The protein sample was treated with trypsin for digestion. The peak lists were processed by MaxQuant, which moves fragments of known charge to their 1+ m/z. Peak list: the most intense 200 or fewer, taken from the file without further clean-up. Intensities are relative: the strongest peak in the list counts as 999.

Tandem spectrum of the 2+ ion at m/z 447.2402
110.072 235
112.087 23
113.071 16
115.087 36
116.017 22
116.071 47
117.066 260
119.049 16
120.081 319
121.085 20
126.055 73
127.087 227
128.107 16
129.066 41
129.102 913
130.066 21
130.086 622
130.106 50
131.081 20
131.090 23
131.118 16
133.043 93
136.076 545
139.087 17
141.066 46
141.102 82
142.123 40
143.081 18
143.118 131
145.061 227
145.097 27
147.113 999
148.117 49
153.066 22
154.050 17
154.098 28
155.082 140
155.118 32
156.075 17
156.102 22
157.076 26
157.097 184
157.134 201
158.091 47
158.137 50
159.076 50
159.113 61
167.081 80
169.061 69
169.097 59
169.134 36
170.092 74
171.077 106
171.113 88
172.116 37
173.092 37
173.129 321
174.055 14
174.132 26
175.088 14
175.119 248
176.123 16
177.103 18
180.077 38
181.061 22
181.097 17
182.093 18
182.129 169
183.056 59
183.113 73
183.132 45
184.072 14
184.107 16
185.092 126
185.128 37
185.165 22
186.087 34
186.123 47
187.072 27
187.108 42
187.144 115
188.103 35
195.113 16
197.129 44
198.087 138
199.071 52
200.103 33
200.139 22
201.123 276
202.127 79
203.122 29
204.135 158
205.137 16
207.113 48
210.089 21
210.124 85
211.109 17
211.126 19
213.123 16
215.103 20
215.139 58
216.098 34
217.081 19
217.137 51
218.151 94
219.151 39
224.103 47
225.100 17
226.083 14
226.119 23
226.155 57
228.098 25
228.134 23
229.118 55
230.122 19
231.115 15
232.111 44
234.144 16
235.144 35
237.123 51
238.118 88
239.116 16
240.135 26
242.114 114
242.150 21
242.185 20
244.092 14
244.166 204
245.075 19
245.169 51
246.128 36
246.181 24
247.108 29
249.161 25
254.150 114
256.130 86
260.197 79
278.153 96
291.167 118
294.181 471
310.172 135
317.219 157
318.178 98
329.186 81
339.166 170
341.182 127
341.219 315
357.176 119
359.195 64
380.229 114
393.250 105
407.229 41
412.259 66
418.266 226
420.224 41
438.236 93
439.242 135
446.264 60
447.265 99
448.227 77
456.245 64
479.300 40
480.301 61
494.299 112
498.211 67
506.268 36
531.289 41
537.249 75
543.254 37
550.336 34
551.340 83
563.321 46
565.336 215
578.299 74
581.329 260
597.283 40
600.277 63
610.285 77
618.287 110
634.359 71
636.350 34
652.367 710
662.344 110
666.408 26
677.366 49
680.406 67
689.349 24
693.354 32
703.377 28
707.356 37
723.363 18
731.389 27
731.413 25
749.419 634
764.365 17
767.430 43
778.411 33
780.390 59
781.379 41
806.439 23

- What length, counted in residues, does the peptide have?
  It has 9 residues.

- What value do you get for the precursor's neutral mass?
  Neutral mass = 2 × (m/z − 1.00728) = 892.466 Da.

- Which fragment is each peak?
  117.07	a2
120.08	imm F
121.09	imm F M+1
129.10	y1-H2O
130.09	y1-NH3
130.11	y1-H2O M+1
131.09	y1-NH3 M+1
145.06	b2
147.11	y1
148.12	y1 M+1
224.10	b3-H2O
238.12	int PSA-H2O
242.11	b3
256.13	int PSA
294.18	y2
318.18	y6-NH3^2+
357.18	int PSAT
359.20	int SATV
393.25	y3
438.24	precursor-H2O^2+
456.25	int PSATV
494.30	y4
565.34	y5
634.36	y6-H2O
652.37	y6
731.41	y7-H2O
749.42	y7
806.44	y8

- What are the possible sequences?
  SGPSATVFK
Probability: 99%